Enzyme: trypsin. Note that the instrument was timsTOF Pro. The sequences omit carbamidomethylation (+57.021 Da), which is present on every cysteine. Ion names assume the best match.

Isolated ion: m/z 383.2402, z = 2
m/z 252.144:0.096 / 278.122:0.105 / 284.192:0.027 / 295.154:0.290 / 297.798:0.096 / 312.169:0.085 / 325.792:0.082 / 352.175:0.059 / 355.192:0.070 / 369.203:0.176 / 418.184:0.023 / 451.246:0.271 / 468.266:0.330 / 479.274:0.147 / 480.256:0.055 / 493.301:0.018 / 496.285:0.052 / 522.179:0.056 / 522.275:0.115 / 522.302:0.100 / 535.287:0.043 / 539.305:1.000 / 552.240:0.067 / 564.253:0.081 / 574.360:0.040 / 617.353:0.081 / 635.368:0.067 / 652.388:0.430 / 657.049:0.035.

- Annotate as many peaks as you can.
  y(3) +GHR: 369.203
y(4) +V: 468.266
y(5) +A: 539.305
y(6) +L: 652.388
y(2)-NH3: 295.154
y(3)-NH3: 352.175
y(4)-NH3: 451.246
y(5)-NH3: 522.275
y(6)-NH3: 635.368

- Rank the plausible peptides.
  ILAVGHR (secure, 98%)